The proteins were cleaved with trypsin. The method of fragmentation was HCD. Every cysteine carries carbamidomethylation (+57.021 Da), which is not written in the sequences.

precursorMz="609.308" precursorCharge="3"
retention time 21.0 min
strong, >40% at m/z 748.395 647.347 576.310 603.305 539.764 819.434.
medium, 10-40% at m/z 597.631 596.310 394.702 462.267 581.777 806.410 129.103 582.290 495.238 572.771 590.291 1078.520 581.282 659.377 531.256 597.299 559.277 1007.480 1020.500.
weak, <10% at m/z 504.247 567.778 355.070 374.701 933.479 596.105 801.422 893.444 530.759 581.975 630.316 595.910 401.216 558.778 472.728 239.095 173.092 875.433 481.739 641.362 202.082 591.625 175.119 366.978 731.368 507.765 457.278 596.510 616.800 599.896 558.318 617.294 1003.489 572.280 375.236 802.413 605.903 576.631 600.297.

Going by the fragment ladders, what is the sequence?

The uncharged mass of the precursor at m/z 609.308 (3+) is 1824.902 Da.

y series | from C-terminus | start H2O + H+ (19.018):
y1 175.119: +156.101 = R
y3 375.236: +200.117 = a gap (could be L/I + S, or T + V, in either order)
y4 462.267: +87.031 = S
y5 576.310: +114.043 = N
y6 647.347: +71.037 = A
y7 748.395: +101.048 = T
y8 819.434: +71.039 = A
y9 933.479: +114.045 = N
y10 1020.500: +87.021 = S
From: last y ion; to: whole peptide (MH+); difference: 805.41 = a stretch of undetermined residues

The b-ion series, read from the N-terminus, with a start of 1.007 (one proton):
b 457.278: +456.271 = a stretch of undetermined residues
b 659.377: +202.099 = perhaps T + T
b 806.410: +147.033 = M(+15.99)
b 893.444: +87.034 = S
b 1007.480: +114.036 = N
b 1078.520: +71.040 = A

These singly charged ions give only part of the sequence: (456.271 Da)(202.099 Da)M(ox)SNATANS(200.117 Da)R.

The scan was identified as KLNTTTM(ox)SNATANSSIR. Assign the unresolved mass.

456.271: KLNT, 456.270 by calculation
202.099: TT, 202.095 by calculation
200.117: SI, 200.116 by calculation
Whole peptide: calculated 1824.900 Da, measured 1824.902.

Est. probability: 99%
Peaks accounted for: {"y1": 175.12, "y3": 375.24, "y4": 462.27, "y5": 576.31, "y6": 647.35, "y7": 748.40, "y7(2+)": 374.70, "y8": 819.43, "y9": 933.48, "y10": 1020.50, "b4": 457.28, "b6": 659.38, "b7": 806.41, "b8": 893.44, "b9": 1007.48, "b9(2+)": 504.25, "b10": 1078.52, "b10(2+)": 539.76, "b11(2+)": 590.29, "y6-NH3": 630.32, "y7-NH3": 731.37, "y8-H2O": 801.42, "y8-NH3": 802.41, "y8-H2O(2+)": 401.22, "y10-NH3": 1003.49, "b6-H2O": 641.36, "b7-H2O(2+)": 394.70, "b8-H2O": 875.43, "b9-H2O(2+)": 495.24, "b10-H2O(2+)": 530.76, "b10-NH3(2+)": 531.26, "b11-H2O(2+)": 581.28, "b11-NH3(2+)": 581.78, "b12-H2O(2+)": 616.80, "b12-NH3(2+)": 617.29, "precursor-H2O(3+)": 603.31, "int. AT": 173.09, "int. SN": 202.08}